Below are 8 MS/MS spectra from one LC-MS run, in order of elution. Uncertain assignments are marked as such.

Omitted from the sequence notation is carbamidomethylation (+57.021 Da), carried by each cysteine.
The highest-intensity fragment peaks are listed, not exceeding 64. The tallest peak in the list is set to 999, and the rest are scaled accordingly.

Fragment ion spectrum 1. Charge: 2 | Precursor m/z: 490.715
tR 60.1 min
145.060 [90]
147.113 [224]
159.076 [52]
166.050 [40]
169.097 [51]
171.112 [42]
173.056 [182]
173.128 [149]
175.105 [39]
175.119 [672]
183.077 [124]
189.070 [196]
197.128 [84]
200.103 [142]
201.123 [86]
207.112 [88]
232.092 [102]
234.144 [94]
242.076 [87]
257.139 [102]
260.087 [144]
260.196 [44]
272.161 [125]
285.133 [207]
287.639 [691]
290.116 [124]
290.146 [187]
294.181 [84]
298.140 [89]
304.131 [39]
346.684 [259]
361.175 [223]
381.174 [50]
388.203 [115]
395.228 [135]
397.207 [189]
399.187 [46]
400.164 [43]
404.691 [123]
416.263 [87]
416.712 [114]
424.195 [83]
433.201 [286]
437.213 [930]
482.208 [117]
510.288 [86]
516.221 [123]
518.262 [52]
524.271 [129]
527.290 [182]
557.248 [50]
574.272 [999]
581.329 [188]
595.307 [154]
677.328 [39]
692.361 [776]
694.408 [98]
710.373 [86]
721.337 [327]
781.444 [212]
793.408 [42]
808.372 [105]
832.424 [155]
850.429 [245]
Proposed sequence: DGSFHFDR
Match probability: 99%
Residues the ladder does not order: none
Peaks accounted for: a2+ = 145.06, b2+ = 173.06, y1+ = 175.12, a3+ = 232.09, b3-H2O+ = 242.08, int. FH-CO = 257.14, b3+ = 260.09, int. FH = 285.13, y4++ = 287.64, y2+ = 290.15, y5++ = 361.18, int. HFD = 400.16, y6++ = 404.69, y7-H2O++ = 424.20, y7++ = 433.20, y3+ = 437.21, y4-NH3+ = 557.25, y4+ = 574.27, y5+ = 721.34, y6+ = 808.37
Probable second peptide in the scan: MGTPAETFK/2 at m/z 491.24, with y1+ = 147.11, b2+ = 189.07, b3+ = 290.12, y2+ = 294.18, y3+ = 395.23, y4+ = 524.27, y5+ = 595.31, y6+ = 692.36, y7+ = 793.41, y8+ = 850.43

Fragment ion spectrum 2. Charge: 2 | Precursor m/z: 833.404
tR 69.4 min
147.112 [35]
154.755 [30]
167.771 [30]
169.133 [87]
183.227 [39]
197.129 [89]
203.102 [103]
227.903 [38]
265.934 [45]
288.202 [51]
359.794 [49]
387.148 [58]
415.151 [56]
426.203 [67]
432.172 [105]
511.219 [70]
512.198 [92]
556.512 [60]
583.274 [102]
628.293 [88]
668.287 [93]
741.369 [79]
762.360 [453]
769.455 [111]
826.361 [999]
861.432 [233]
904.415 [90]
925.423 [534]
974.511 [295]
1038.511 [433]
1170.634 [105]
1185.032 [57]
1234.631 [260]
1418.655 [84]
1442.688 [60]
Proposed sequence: TTDNPVLVGTGM[+15.9949]ESTK
Match probability: 99%
Residues the ladder does not order: D3-N4, P5-V6, G9-T10, G11-S14
Peaks accounted for: y1+ = 147.11, int. PV-CO = 169.13, int. PV = 197.13, b2+ = 203.10, b4+ = 432.17, b5-H2O+ = 511.22, b5-NH3+ = 512.20, b6+ = 628.29, y6+ = 668.29, y8-CH4SO+ = 762.36, y8+ = 826.36, y9-CH4SO+ = 861.43, y9+ = 925.42, y10-CH4SO+ = 974.51, y10+ = 1038.51, y12-CH4SO+ = 1170.63, y12+ = 1234.63, b14+ = 1418.66

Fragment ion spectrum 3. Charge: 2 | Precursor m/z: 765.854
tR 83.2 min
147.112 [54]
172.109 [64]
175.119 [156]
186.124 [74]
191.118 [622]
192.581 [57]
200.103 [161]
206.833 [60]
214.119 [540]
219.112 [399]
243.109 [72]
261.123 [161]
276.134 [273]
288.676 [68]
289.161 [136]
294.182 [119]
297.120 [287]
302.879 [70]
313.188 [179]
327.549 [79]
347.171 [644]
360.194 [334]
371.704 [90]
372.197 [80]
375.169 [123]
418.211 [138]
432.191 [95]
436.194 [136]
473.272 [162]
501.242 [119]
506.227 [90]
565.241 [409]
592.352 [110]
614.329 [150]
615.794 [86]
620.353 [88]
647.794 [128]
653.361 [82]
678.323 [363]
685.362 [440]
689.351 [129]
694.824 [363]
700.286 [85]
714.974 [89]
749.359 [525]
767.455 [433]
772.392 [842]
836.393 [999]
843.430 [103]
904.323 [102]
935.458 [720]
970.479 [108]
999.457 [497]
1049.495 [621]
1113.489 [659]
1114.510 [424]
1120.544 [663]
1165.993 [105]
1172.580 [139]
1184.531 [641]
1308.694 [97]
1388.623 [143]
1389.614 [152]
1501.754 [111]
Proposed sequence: AFQANYSALEM[+15.9949]NR
Match probability: 70%
Close rivals: AFQANYSAIEM[+15.9949]NR, probability 25%
I/L variants: identical fragment masses.
Peaks accounted for for the first candidate: y1+ = 175.12, a2+ = 191.12, b2+ = 219.11, y2+ = 289.16, b3+ = 347.17, y3-CH4SO+ = 372.20, b4+ = 418.21, y3+ = 436.19, y4-CH4SO+ = 501.24, y4+ = 565.24, y5-CH4SO+ = 614.33, y11-H2O++ = 647.79, y5+ = 678.32, y6-CH4SO+ = 685.36, y6+ = 749.36, y7-CH4SO+ = 772.39, y7+ = 836.39, y8-CH4SO+ = 935.46, y8+ = 999.46, y9-CH4SO+ = 1049.50, y9+ = 1113.49, y10-CH4SO+ = 1120.54, y10+ = 1184.53

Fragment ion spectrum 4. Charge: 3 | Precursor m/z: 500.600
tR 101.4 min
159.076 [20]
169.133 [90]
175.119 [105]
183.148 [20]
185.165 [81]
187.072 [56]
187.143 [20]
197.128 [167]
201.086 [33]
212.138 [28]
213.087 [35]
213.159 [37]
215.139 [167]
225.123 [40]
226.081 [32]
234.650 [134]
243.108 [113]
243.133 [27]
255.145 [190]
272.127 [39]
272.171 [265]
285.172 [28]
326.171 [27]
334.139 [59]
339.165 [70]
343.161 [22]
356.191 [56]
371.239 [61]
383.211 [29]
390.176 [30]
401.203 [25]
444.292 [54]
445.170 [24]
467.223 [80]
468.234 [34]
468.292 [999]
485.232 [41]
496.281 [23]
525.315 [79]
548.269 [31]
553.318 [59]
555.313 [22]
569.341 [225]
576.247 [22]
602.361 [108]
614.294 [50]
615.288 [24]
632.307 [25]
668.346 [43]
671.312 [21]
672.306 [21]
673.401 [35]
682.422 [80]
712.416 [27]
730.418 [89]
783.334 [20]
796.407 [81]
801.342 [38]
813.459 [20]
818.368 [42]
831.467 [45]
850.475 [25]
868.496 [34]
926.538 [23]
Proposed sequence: EINQFGEITPVPR
Match probability: 99%
Residues the ladder does not order: E1-I2, N3-Q4, G6-E7
Peaks accounted for: int. GE-CO = 159.08, int. PV-CO = 169.13, y1+ = 175.12, int. GE = 187.07, int. PV = 197.13, a2+ = 215.14, b2-H2O+ = 225.12, y4++ = 234.65, int. NQ = 243.11, b2+ = 243.13, y2-NH3+ = 255.15, y2+ = 272.17, y5++ = 285.17, int. FGE = 334.14, b3-H2O+ = 339.17, int. INQ = 356.19, y3+ = 371.24, int. NQF = 390.18, int. GEIT = 401.20, b4-H2O+ = 467.22, y4+ = 468.29, b4+ = 485.23, y5+ = 569.34, b5-H2O+ = 614.29, b5+ = 632.31, b6-H2O+ = 671.31, b6-NH3+ = 672.31, y6+ = 682.42, b7-NH3+ = 801.34, b7+ = 818.37, y8-H2O+ = 850.48, y8+ = 868.50
Probable second peptide in the scan: LVAEAALTGAGTGVIR/3 at m/z 500.29, with b2+ = 213.16, y4+ = 444.29, b6+ = 555.31, y6+ = 602.36, y7+ = 673.40, y8+ = 730.42, y9+ = 831.47

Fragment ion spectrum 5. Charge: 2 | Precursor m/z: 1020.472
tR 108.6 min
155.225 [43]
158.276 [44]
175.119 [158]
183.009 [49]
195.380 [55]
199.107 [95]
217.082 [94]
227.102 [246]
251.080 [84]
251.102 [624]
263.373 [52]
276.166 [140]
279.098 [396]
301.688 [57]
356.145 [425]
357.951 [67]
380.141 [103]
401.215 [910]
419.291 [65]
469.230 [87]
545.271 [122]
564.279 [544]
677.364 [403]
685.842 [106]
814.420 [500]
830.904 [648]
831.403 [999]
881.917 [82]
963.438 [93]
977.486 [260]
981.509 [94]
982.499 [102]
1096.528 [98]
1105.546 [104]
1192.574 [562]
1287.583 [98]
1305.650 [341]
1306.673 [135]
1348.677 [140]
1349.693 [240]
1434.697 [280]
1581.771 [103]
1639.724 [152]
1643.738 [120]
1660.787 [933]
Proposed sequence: DYTPEELSQYHLYPER
Match probability: 99%
Residues the ladder does not order: D1-Y2, P4-E5, P14-E15
Peaks accounted for: y1+ = 175.12, int. TP = 199.11, int. PE = 227.10, a2+ = 251.10, b2+ = 279.10, int. PEE = 356.15, b3+ = 380.14, y3+ = 401.22, int. PEEL = 469.23, y4+ = 564.28, y5+ = 677.36, y6+ = 814.42, y13++ = 830.90, y13++ M+1 = 831.40, y7+ = 977.49, y8+ = 1105.55, y9+ = 1192.57, y10+ = 1305.65, y11+ = 1434.70, b13+ = 1639.72, y13+ = 1660.79

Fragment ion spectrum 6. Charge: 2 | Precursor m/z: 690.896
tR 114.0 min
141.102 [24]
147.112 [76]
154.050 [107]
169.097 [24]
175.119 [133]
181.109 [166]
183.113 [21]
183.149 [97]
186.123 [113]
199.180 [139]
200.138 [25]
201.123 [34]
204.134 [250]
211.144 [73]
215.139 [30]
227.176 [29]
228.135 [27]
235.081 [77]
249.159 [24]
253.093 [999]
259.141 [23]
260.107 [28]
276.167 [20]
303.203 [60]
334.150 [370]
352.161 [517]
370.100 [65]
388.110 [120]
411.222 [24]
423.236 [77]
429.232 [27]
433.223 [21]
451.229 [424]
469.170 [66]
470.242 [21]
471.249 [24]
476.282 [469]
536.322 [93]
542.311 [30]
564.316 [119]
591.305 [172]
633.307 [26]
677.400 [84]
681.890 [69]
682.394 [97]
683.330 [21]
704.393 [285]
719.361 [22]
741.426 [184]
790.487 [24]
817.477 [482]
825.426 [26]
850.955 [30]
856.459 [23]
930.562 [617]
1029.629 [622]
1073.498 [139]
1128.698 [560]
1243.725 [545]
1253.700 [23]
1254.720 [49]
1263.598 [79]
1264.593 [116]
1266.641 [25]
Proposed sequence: HDVVILLDSITR
Match probability: 99%
Residues the ladder does not order: S9-I10
Peaks accounted for: y1+ = 175.12, int. SI-H2O = 183.11, int. IL-CO = 199.18, int. SI = 201.12, int. IT = 215.14, int. IL = 227.18, b2-H2O+ = 235.08, b2+ = 253.09, y2-NH3+ = 259.14, y2+ = 276.17, b3-H2O+ = 334.15, b3+ = 352.16, a4+ = 423.24, int. LLDS = 429.23, b4-H2O+ = 433.22, b4+ = 451.23, y4+ = 476.28, a5+ = 536.32, b5+ = 564.32, y5+ = 591.31, b6+ = 677.40, precursor-H2O++ = 681.89, precursor-H2O++ M+1 = 682.39, y6+ = 704.39, b7+ = 790.49, y7+ = 817.48, y8+ = 930.56, y9+ = 1029.63, y10+ = 1128.70, y11+ = 1243.73

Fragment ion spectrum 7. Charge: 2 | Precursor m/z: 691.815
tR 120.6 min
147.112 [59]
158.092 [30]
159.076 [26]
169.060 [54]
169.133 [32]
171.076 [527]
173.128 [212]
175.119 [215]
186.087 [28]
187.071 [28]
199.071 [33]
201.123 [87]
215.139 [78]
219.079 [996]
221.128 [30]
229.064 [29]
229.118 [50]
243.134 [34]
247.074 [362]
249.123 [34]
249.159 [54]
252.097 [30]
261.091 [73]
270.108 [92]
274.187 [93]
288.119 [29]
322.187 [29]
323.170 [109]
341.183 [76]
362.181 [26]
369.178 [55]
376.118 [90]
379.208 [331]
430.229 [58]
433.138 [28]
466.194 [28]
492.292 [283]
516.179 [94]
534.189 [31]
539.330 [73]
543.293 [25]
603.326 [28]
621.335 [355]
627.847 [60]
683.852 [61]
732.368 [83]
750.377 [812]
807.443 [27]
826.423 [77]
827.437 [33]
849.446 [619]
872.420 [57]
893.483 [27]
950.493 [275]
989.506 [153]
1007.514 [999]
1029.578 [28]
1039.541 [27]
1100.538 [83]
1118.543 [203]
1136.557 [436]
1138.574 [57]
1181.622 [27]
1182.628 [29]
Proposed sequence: DMEGTVEEIGFR
Match probability: 99%
Residues the ladder does not order: D1-M2
Peaks accounted for: y1-NH3+ = 158.09, int. GT = 159.08, int. EG-H2O = 169.06, int. TV-CO = 173.13, y1+ = 175.12, int. EG = 187.07, int. TV = 201.12, int. EI-CO = 215.14, a2+ = 219.08, b2-H2O+ = 229.06, int. VE = 229.12, int. EI = 243.13, b2+ = 247.07, int. ME = 261.09, int. EGT-H2O = 270.11, int. EGT = 288.12, y2+ = 322.19, y3-NH3+ = 362.18, b3+ = 376.12, y3+ = 379.21, b4+ = 433.14, y4+ = 492.29, b5-H2O+ = 516.18, b5+ = 534.19, y5-H2O+ = 603.33, y5+ = 621.34, y6-H2O+ = 732.37, y6+ = 750.38, y7+ = 849.45, y8+ = 950.49, y9-H2O+ = 989.51, y9+ = 1007.51, y10-H2O+ = 1118.54, y10+ = 1136.56

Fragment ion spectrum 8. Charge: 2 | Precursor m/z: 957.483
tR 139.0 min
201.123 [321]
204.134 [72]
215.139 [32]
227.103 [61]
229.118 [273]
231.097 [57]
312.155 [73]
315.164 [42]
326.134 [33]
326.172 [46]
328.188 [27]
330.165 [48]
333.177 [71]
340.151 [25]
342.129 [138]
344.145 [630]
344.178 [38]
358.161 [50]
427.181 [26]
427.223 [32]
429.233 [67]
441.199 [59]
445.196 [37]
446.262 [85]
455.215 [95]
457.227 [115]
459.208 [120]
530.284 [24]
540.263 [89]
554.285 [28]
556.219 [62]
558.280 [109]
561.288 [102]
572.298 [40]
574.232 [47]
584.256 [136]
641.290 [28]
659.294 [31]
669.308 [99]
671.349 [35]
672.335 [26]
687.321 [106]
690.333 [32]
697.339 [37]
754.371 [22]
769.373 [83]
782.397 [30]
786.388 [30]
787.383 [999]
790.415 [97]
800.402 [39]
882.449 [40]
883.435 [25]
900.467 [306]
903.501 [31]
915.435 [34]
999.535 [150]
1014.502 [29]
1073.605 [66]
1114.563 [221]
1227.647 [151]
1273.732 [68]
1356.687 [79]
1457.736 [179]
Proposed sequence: DLDITELDVLPEDLEGK
Match probability: 99%
Residues the ladder does not order: D1-L2, G16-K17
Peaks accounted for: a2+ = 201.12, y2+ = 204.13, int. IT = 215.14, int. PE = 227.10, b2+ = 229.12, int. TE = 231.10, int. DIT-H2O = 312.16, y3-H2O+ = 315.16, b3-H2O+ = 326.13, int. LDV = 328.19, int. DIT = 330.17, y3+ = 333.18, int. ELD-H2O = 340.15, int. PED = 342.13, b3+ = 344.15, int. ELD = 358.16, y4-NH3+ = 429.23, y4+ = 446.26, int. LPED = 455.22, b4+ = 457.23, int. DITE = 459.21, a5+ = 530.28, b5-H2O+ = 540.26, b5+ = 558.28, y5+ = 561.29, int. PEDLE = 584.26, b6-H2O+ = 669.31, b6+ = 687.32, y6+ = 690.33, y7-H2O+ = 769.37, b7-H2O+ = 782.40, y7+ = 787.38, b7+ = 800.40, y8-H2O+ = 882.45, y8-NH3+ = 883.44, y8+ = 900.47, b8+ = 915.44, y9+ = 999.54, b9+ = 1014.50, y10+ = 1114.56, y11+ = 1227.65, y12+ = 1356.69, y13+ = 1457.74

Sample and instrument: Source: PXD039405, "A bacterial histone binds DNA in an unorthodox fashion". The study tests whether the histone-fold protein Bd0055 is an abundant chromatin component in the predatory bacterium Bdellovibrio bacteriovorus. Label-free proteomics was done on whole cell extracts of attack-phase cells and on sucrose-gradient fractions (soluble top fraction versus nucleoid fraction) to measure protein abundance and nucleoid enrichment. This deposit holds whole cell extract runs and top-fraction runs, each in duplicate. Experimental condition: organism: Bdellovibrio bacteriovorus; material: cells; extract: whole cell extract; method: Q Exactive, HCD, 120 min gradient. Protease: trypsin. Peptides were fragmented with HCD.